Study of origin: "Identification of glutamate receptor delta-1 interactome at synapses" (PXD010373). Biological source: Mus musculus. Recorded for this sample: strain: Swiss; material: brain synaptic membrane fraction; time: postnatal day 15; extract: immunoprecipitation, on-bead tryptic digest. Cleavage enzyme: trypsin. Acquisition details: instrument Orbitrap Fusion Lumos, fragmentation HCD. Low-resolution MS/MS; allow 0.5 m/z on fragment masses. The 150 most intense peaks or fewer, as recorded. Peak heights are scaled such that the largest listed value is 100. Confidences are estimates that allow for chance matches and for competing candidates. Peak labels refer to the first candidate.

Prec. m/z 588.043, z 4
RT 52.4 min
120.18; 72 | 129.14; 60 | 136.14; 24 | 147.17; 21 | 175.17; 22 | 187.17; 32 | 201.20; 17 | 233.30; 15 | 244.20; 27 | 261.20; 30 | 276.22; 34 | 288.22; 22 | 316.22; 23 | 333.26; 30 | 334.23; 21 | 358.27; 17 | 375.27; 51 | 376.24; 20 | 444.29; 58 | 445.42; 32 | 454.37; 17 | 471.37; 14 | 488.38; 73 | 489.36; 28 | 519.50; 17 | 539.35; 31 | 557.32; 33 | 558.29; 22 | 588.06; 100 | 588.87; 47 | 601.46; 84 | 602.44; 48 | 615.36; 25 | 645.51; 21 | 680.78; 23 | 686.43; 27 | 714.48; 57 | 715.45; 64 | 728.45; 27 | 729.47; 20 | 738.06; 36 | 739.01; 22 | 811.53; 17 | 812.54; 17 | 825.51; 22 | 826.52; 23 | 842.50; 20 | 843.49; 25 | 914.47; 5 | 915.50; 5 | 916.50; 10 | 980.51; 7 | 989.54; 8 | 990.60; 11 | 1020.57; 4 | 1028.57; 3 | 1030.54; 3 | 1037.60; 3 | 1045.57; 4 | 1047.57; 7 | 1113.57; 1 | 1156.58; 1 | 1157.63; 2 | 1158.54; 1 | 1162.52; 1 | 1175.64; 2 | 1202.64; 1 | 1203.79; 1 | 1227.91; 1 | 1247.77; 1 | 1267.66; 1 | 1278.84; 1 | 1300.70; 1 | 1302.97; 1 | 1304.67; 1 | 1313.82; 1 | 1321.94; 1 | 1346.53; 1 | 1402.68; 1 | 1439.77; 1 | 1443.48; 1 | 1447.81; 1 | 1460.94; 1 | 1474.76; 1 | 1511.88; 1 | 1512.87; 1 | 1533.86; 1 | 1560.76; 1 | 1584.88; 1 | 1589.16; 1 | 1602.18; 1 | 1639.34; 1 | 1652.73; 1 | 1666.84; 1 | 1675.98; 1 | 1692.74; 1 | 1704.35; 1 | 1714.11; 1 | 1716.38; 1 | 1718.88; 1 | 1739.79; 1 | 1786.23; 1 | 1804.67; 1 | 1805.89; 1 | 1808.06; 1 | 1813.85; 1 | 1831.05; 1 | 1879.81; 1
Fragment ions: 175.17 -> y_1; 1037.60 -> y_7; 519.50 -> y_7++; 645.51 -> y_9++; 680.78 -> y_10++; 454.37 -> y_10+++; 738.06 -> y_11++; 811.53 -> y_12++; 129.14 -> b_2; 244.20 -> b_3; 615.36 -> b_6; 728.45 -> b_7; 1175.64 -> b_11; 557.32 -> b_15+++; 1020.57 -> y_7-NH3; 980.51 -> y_15-H2O++; 826.52 -> b_15-H2O++; 120.18 -> imm F; 136.14 -> imm Y
Interpretation: AGDKENIFNADHFPLWYRR
Chance of being right: 99%
PTMs: none; Elemental formula: C108H153N31O29; Share of listed intensity explained: 27%; Observed mass: 2348.143 Da; Stretches of unproven order: A1-G2, K4-N6, F13-L15, W16-R18